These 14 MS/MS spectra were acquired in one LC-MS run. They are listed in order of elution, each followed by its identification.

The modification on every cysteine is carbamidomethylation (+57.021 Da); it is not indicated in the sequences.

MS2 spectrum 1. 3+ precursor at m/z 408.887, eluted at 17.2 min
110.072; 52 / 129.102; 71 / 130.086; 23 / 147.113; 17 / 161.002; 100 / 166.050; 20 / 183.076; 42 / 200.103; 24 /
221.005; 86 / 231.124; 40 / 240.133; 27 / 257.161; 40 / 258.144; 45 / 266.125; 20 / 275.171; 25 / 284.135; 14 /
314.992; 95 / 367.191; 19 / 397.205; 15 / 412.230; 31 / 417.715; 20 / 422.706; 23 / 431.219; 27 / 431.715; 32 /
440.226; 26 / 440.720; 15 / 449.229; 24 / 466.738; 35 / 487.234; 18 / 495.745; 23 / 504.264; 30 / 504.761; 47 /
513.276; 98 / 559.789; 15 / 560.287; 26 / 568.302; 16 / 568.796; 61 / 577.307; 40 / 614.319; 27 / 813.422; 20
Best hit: AQAREEKHQK - 99%
Mods: none | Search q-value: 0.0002
Matched peaks:
513.28	y8 2+
129.10	y1-H2O
568.80	y9-NH3 2+
110.07	immonium H
504.76	y8-NH3 2+
258.14	y2-NH3
183.08	b2-NH3
257.16	y2-H2O
577.31	y9 2+
466.74	b8-H2O 2+
412.23	y3
275.17	y2
200.10	b2
130.09	y1-NH3
813.42	b7
266.13	internal HQ
147.11	y1
568.30	y9-H2O 2+

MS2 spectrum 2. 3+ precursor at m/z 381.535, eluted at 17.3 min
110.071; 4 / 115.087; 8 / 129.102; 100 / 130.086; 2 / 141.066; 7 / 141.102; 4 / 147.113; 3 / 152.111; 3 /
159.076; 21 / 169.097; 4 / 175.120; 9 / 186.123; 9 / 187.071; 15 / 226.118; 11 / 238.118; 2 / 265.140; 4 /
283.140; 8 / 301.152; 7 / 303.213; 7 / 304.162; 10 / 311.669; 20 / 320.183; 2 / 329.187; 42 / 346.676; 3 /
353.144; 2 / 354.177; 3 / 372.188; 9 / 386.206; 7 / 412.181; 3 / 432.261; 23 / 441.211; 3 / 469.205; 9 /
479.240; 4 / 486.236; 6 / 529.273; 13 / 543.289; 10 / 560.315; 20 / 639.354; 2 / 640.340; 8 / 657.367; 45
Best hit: GKDANPQERK - 99%
Mods: none | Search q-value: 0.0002 | Source protein: Scinderin (SCIN, Q9Y6U3) | Organism: Homo sapiens
Matched peaks:
129.10	y1-H2O
657.37	y5
329.19	y5 2+
432.26	y3
159.08	internal DA-CO
560.32	y4
187.07	internal DA
226.12	internal PQ
543.29	y9 2+
372.19	b4
186.12	b2
469.21	b5-NH3
640.34	y5-NH3
283.14	b3-H2O
303.21	y2
386.21	y6 2+
301.15	b3
486.24	b5
169.10	b2-NH3
479.24	y8 2+
147.11	y1
152.11	y2 2+
412.18	b8-NH3 2+
354.18	b4-H2O
639.35	y5-H2O
130.09	y1-NH3
320.18	y5-H2O 2+

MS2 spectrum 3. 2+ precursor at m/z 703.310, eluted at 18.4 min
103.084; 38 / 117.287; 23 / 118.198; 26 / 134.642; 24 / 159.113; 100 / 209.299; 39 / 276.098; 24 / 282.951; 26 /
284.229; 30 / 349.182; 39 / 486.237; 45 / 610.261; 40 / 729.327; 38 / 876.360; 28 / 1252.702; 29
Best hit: SVGATNM[Oxidation]NEHSSR - 90%
Mods: oxidation on M7 | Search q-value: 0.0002
Matched peaks:
159.11	a2
486.24	y4
610.26	y11 2+
349.18	y3
729.33	y6
876.36	y7

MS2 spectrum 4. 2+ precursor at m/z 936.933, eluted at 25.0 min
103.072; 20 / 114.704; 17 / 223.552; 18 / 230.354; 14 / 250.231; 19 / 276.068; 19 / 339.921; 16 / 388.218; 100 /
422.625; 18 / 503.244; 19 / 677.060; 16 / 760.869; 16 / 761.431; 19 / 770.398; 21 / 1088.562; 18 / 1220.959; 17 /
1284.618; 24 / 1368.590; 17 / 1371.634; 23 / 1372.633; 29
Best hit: DGSNKSGAEEQGPIDGPSK - 90%
Mods: none | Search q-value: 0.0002 | Source protein: Trans-Golgi network integral membrane protein 2 (TGOLN2, O43493) | Organism: Homo sapiens
Matched peaks:
388.22	y4
1372.63	y14 isotope
1371.63	y14
770.40	y8
503.24	y5

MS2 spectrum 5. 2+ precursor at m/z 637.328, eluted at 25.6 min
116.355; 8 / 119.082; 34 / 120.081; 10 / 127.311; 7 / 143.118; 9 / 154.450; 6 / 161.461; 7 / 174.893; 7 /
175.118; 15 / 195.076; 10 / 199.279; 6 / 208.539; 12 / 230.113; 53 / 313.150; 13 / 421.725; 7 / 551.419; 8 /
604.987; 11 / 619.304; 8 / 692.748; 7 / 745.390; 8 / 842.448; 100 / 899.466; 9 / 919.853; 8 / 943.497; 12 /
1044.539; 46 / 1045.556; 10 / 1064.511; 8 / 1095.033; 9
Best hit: TQTTPNGSLQAR - 90%
Mods: none | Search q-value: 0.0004 | Source protein: Rho GTPase-activating protein 24 (ARHGAP24, Q8N264) | Organism: Homo sapiens
Matched peaks:
842.45	y8
230.11	b2
1044.54	y10
175.12	y1
313.15	b3-H2O
943.50	y9
745.39	y7
421.73	y8 2+

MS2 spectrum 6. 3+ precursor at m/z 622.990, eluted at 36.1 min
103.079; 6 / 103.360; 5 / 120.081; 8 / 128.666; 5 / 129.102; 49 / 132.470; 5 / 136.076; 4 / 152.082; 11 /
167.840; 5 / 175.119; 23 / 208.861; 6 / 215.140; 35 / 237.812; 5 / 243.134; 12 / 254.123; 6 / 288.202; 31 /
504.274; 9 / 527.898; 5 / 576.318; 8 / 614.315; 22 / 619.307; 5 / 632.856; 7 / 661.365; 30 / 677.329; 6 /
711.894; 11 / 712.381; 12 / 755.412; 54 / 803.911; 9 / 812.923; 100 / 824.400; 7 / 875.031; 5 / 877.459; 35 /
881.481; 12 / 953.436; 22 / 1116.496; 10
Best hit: IEDSTGLNRPGPAPLSSR - 90%
Mods: none | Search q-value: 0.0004 | Source protein: Ribosome quality control complex subunit TCF25 (TCF25, Q9BQ70) | Organism: Homo sapiens
Matched peaks:
812.92	y16 2+
755.41	y15 2+
215.14	a2
877.46	y17 2+
661.37	y13 2+
175.12	y1
243.13	b2
881.48	y9
711.89	y14 2+
803.91	y16-H2O 2+
576.32	y11 2+
632.86	y12 2+
619.31	b12 2+

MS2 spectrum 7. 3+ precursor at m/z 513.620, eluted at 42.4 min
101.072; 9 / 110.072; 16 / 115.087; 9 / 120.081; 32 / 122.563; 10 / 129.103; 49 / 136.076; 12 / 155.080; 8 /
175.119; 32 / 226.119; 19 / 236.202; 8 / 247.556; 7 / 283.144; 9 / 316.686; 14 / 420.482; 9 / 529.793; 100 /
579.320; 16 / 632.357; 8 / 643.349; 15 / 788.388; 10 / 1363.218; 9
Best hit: VGPQVPLSEPGFRR - 90%
Mods: none | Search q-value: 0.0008 | Source protein: Epidermal growth factor receptor kinase substrate 8-like protein 2 (EPS8L2, Q9H6S3) | Organism: Homo sapiens
Matched peaks:
529.79	y9 2+
129.10	a2
120.08	immonium F
175.12	y1
226.12	internal PQ
579.32	y10 2+
643.35	y11 2+
316.69	y5 2+
101.07	immonium Q
632.36	y5
155.08	internal GP

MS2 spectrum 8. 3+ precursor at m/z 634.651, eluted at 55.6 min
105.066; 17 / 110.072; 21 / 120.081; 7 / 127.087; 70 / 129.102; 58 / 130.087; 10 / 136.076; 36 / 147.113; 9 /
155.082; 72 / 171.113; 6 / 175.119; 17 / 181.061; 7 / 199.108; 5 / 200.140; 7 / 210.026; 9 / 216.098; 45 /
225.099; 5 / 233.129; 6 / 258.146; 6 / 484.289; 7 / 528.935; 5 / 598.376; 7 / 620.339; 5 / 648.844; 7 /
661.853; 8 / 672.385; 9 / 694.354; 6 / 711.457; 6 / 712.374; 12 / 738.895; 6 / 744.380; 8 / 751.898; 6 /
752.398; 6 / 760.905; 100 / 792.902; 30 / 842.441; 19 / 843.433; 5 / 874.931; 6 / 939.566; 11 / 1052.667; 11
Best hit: GPYPTM[Oxidation]YTFRPWTIR - 90%
Mods: oxidation on M6 | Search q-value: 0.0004 | Source protein: Methylmalonyl-CoA mutase, mitochondrial (MMUT, P22033) | Organism: Homo sapiens
Matched peaks:
760.91	y12-CH4SO 2+
155.08	b2
127.09	a2
136.08	immonium Y
792.90	y12 2+
175.12	y1
712.37	y11-CH4SO 2+
672.39	y5
744.38	y11 2+
120.08	immonium F
528.94	y12 3+
620.34	y9 2+

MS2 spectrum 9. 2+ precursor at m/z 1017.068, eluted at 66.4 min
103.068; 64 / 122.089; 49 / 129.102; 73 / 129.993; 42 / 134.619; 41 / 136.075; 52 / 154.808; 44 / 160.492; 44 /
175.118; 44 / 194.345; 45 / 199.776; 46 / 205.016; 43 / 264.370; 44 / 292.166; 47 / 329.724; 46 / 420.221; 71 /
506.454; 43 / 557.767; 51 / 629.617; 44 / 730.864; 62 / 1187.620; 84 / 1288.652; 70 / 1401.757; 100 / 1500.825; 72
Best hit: YKQIVLTGILEQVVNCR - 90%
Mods: only the fixed ones | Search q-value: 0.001 | Source protein: Vacuolar protein sorting-associated protein 35 (VPS35, Q96QK1) | Organism: Homo sapiens
Matched peaks:
1401.76	y12
1187.62	y10
1500.83	y13
420.22	b3
1288.65	y11
136.08	immonium Y
292.17	b2
175.12	y1

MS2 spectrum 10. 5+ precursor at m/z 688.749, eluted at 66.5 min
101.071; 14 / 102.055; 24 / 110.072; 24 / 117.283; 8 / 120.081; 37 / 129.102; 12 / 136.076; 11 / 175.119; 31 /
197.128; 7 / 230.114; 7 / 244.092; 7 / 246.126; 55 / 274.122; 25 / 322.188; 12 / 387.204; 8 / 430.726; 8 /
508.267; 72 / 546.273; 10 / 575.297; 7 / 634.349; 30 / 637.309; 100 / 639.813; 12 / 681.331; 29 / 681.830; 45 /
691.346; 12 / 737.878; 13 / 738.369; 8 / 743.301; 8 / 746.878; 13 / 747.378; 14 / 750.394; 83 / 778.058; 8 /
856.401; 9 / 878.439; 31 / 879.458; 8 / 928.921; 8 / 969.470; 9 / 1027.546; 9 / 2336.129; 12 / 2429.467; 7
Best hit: CIIKHPNGTQETILLNHTFNETQIEWFR - 90%
Mods: only the fixed ones | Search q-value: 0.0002 | Source protein: Aconitate hydratase, mitochondrial (ACO2, Q99798) | Organism: Homo sapiens
Matched peaks:
637.31	y4
750.39	y5
508.27	y3
246.13	a2
681.83	b12-NH3 2+
120.08	immonium F
878.44	y6
175.12	y1
634.35	b5-H2O
681.33	b12-H2O 2+
274.12	b2
102.06	immonium E
110.07	immonium H
747.38	b13 2+ isotope
101.07	immonium Q
737.88	b13-H2O 2+
746.88	b13 2+
639.81	b11 2+
322.19	y2
1027.55	b18-NH3 2+
430.73	y6-H2O 2+
387.20	b3
738.37	b13-NH3 2+
778.06	b20 3+
230.11	internal TQ
244.09	internal NE
575.30	b10 2+

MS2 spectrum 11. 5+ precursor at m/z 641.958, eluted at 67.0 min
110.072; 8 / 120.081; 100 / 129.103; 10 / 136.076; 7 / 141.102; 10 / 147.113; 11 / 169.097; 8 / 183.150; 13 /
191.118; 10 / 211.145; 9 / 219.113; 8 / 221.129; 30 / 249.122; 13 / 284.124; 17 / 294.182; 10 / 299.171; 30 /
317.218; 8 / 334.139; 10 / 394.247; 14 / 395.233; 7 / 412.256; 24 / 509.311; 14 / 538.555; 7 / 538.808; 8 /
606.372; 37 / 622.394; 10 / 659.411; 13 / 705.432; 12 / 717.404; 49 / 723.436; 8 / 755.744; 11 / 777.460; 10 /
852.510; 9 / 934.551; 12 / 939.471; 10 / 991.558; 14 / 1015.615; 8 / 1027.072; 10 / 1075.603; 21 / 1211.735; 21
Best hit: QGLLPLTFADPADYNKIHPVDKLTIQGLK - 99%
Mods: none | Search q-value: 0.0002 | Source protein: Aconitate hydratase, mitochondrial (ACO2, Q99798) | Organism: Homo sapiens
Matched peaks:
120.08	immonium F
717.40	y19 3+
606.37	y11 2+
221.13	internal TF-CO
299.17	b3
412.26	b4
1075.60	y19 2+
1211.74	y11
284.12	internal ADP
991.56	y17 2+
509.31	b5
394.25	b4-H2O
659.41	y6
249.12	internal TF
183.15	internal LP-CO
705.43	b7-H2O
755.74	y20 3+
147.11	y1
129.10	y1-H2O
191.12	internal FA-CO
1027.07	y18 2+
334.14	internal FAD
622.39	b6
141.10	internal PA-CO
211.15	internal LP
852.51	y15 2+
110.07	immonium H
219.11	internal FA
317.22	y3
1015.62	y9
723.44	b7
169.10	internal PA
136.08	immonium Y
395.23	b4-NH3

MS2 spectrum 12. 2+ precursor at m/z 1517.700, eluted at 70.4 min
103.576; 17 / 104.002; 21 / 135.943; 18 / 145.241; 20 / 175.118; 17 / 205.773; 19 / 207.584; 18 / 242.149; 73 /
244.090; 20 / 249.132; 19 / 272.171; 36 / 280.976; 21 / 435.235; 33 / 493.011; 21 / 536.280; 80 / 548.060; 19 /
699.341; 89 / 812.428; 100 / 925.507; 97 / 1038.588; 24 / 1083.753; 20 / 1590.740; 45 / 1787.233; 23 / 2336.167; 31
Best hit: IQVDQNSYGEFYGGDCYIILYTYPR - 90%
Mods: only the fixed ones | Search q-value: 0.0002 | Source protein: Scinderin (SCIN, Q9Y6U3) | Organism: Homo sapiens
Matched peaks:
812.43	y6
925.51	y7
699.34	y5
536.28	y4
242.15	b2
1590.74	y13
272.17	y2
435.24	y3
1038.59	y8
244.09	internal DQ
175.12	y1

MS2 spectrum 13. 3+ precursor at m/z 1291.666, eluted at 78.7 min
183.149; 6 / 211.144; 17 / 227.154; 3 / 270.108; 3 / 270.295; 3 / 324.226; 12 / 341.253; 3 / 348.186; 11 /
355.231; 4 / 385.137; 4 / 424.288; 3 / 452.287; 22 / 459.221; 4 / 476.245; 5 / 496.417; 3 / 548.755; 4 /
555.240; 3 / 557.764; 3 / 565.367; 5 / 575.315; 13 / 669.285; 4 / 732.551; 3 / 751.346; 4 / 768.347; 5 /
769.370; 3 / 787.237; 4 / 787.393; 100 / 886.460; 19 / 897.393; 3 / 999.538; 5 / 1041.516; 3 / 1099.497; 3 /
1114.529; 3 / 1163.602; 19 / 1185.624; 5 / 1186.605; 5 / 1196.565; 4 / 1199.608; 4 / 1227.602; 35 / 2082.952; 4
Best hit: KPM[Oxidation]YYTGGSLIPLLQLPGDDGLNVEWLVPDVQGSGK - 90%
Mods: oxidation on M3 | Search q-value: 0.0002 | Source protein: Protein FAM151A (FAM151A, Q8WW52) | Organism: Homo sapiens
Matched peaks:
787.39	y8
1227.60	b11
452.29	internal PLLQ
1163.60	b11-CH4SO
886.46	y9
211.14	internal IP
575.32	y6
324.23	internal LIP
348.19	y4
183.15	internal IP-CO
476.25	y5
565.37	internal PLLQL
1185.62	y11
999.54	y10
1199.61	a11
548.76	b10-H2O 2+
355.23	internal LLQ
459.22	y5-NH3
385.14	internal PGDD
1114.53	b10
270.11	internal PGD
555.24	internal PGDDGL
1041.52	y20 2+
557.76	b10 2+

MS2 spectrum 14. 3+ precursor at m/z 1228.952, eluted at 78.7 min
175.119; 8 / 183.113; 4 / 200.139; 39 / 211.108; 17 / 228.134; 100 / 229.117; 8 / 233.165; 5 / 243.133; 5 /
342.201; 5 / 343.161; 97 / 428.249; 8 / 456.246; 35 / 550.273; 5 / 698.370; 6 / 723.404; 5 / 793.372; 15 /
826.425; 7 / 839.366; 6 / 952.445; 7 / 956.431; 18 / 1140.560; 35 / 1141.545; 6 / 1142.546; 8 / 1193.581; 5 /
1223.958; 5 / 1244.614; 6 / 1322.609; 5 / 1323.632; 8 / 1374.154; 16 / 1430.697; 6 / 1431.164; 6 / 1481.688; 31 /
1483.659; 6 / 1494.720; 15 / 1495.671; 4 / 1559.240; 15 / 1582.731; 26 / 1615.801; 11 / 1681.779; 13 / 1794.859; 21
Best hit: NLDILEGAITSAADQGAHIIVTPEDAIYGWNFNR - 90%
Mods: none | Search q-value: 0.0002 | Source protein: Pantetheinase (VNN1, O95497) | Organism: Homo sapiens
Matched peaks:
228.13	b2
343.16	b3
200.14	a2
1140.56	y9
456.25	b4
1481.69	y12
1582.73	y13
1794.86	y15
956.43	y7
211.11	b2-NH3
793.37	y6
1494.72	b15-H2O
1681.78	y14
428.25	a4
229.12	internal LD
175.12	y1
1142.55	y20-NH3 2+
826.43	b8
698.37	b6
243.13	internal LE
550.27	y4
342.20	internal LDI

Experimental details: The biological source of the sample is Homo sapiens. Sample conditions: run type: fraction series; material: kidney cortex biopsy, pooled; fraction: gel slice 09. The digestion used trypsin. Instrument of acquisition: Q Exactive HF.